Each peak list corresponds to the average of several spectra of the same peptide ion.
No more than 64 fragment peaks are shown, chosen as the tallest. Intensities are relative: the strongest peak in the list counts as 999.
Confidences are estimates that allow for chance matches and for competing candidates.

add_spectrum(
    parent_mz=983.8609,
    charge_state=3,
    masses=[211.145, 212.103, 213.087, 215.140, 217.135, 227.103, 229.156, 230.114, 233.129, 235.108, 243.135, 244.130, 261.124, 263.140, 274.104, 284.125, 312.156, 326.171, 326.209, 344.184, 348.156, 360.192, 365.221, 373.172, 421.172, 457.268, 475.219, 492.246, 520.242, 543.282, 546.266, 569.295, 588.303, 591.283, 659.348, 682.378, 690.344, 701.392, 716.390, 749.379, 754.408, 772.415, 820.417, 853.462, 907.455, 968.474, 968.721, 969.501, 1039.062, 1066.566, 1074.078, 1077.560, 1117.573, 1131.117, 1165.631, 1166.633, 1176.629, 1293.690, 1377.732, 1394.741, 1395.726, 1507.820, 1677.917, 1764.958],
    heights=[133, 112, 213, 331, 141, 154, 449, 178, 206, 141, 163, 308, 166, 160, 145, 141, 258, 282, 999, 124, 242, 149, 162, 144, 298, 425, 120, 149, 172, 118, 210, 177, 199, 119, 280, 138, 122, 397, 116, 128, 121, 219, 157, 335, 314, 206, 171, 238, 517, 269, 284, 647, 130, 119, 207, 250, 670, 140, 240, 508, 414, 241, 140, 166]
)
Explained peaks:
716.390 → y6
853.462 → y7
1066.566 → y9
1165.631 → y10
1293.690 → y11
1394.741 → y12
1507.820 → y13
754.408 → y13^2+
1677.917 → y15
1764.958 → y16
1074.078 → y20^2+
235.108 → b2
421.172 → b4
520.242 → b5
690.344 → b7
1117.573 → b22^2+
229.156 → y2-NH3
1377.732 → y12-NH3
492.246 → a5
244.130 → int(VSG)
274.104 → int(SAD)
284.125 → int(APD)
312.156 → int(PDV)
373.172 → int(SADV)
569.295 → int(PDVSGL)
1166.633 → y10 13C
1395.726 → y12 13C
Peptide matches:
1. FSADVVAIAPDVSGLITQVNVHDNQLVK: 0.99
Formula: C131H213N35O42
Intensity explained: 39%
Backbone bonds with an ion: 14 of 27
Protein match: p-hydroxybenzoic acid efflux pump subunit AaeA (aaeA, P46482)
Protein positions: 43-70
Protein's organism: Escherichia coli

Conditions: The sample was taken from Escherichia coli. The experiment used HCD for fragmentation.